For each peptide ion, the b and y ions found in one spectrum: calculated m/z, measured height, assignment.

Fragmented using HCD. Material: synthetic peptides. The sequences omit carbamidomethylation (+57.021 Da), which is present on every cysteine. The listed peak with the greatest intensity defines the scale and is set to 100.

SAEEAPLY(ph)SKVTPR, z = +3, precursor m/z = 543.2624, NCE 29
159.0764; 17 b2 | 175.1190; 2 y1 | 272.1717; 4 y2 | 288.1190; 6 b3 |
373.2194; 8 y3 | 417.1616; 1 b4 | 465.7259; 3 y7++ | 472.2878; 5 y4 |
522.2679; 7 y8++ | 570.7943; 100 y9++ | 606.3129; 35 y10++ | 670.8341; 6 y11++ |
687.4148; 5 y6 | 735.3554; 6 y12++ | 930.4445; 6 y7 | 1043.5286; 3 y8 |
1140.5813; 5 y9

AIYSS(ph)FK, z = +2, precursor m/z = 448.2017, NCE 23
147.1128; 5 y1 | 185.1284; 29 b2 | 294.1812; 4 y2 | 348.1918; 2 b3 |
356.1411; 8 y5++ | 412.6831; 3 y6++ | 461.1796; 2 y3 | 548.2116; 7 y4 |
711.2750; 100 y5 | 824.3590; 2 y6

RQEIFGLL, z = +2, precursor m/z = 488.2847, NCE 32
132.1019; 27 y1 | 245.1860; 6 y2 | 264.1505; 1 b4++ | 337.6847; 1 b5++ |
366.1954; 1 b6++ | 414.2096; 8 b3 | 527.2936; 18 b4 | 674.3621; 10 b5 |
731.3835; 100 b6 | 844.4676; 33 b7